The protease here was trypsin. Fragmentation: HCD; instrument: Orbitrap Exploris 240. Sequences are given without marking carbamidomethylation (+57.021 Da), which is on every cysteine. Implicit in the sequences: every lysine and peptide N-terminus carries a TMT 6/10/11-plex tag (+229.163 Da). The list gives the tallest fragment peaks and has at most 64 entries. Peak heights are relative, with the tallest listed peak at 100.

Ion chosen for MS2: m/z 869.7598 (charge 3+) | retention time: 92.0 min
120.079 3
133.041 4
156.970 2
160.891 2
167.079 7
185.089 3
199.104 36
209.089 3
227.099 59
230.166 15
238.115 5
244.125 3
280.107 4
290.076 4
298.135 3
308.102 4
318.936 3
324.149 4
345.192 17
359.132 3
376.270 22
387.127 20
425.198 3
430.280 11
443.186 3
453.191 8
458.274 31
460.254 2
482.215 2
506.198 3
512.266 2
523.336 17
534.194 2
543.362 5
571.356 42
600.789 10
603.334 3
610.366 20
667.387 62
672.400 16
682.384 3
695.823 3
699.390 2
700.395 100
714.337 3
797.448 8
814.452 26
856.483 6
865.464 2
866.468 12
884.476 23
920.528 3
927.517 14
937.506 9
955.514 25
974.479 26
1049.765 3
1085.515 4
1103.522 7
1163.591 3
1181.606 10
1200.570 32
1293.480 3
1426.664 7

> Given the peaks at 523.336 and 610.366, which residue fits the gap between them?
The spacing comes out at 87.030. That corresponds to serine (S), residue mass 87.032.

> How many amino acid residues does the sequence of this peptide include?
Peptide length = 19 residues.

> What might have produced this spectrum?
DILEPSAPEPEPECFGSFK, high

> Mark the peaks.
imm(F) (120.079); imm(C(cam)) (133.041); internal-PS-H2O (167.079); internal-PS (185.089); internal-EP-CO (199.104); internal-EP-H2O (209.089); internal-EP (227.099); whole tag (230.166); internal-CF-CO (280.107); internal-EC (290.076); internal-APE (298.135); internal-CF (308.102); internal-PEP (324.149); b1 (345.192); y1 (376.270); internal-PEC (387.127); a2 (430.280); internal-PEPE (453.191); b2 (458.274); internal-PSAPE (482.215); y2 (523.336); internal-PECF (534.194); a3 (543.362); b3 (571.356); y8(2+) (600.789); y3 (610.366); y4 (667.387); a4 (672.400); b4-H2O (682.384); b4 (700.395); b5 (797.448); y5 (814.452); a6 (856.483); b6-H2O (866.468); b6 (884.476); a7 (927.517); b7-H2O (937.506); b7 (955.514); y6 (974.479); y7-H2O (1085.515); y7 (1103.522); b9-H2O (1163.591); b9 (1181.606); y8 (1200.570); y10 (1426.664)

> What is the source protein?
Gasdermin-D (Gsdmd, Q9D8T2), residues 64 to 82.